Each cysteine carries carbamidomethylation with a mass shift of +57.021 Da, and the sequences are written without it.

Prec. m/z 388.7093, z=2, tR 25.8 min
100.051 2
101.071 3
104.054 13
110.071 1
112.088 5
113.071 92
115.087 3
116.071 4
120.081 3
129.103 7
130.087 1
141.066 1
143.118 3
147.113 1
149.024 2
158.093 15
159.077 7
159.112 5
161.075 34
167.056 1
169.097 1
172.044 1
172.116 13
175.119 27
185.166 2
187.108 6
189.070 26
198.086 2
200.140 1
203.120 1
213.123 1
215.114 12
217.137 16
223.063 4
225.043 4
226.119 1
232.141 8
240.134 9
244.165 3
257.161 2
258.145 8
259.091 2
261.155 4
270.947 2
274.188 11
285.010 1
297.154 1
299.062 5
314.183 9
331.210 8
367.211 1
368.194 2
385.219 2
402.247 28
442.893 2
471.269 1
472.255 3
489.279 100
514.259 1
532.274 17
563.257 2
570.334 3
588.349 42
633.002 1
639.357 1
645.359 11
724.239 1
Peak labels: y1 (175.119), y2 (232.141), y3 (331.210), y4 (402.247), y5 (489.279), y6 (588.349), b2 (189.070), y1-NH3 (158.093), y2-NH3 (215.114), y3-NH3 (314.183), y4-NH3 (385.219), y5-H2O (471.269), y5-NH3 (472.255), y6-H2O (570.334), a2 (161.075), internal SA-H2O (141.066), internal SA (159.077), internal VS-CO (159.112), internal VS-H2O (169.097), internal VS (187.108), internal VSA-H2O (240.134), internal VSA (258.145), imm M (104.054), imm R-NH3 (112.088)
Peptide: GMVSAVGR
Match confidence: near certain
Chemical formula: C31H57N11O10S
From protein: Peptidase Do (HMPREF9195_00535, A0AA87NSB3)
Location: 221-228
Precursor neutral mass: 775.404 Da

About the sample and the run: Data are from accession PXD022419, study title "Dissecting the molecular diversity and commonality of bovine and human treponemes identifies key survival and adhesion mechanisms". Sample details: material: cell pellet. The protease used was trypsin. The instrument in this experiment was Q Exactive.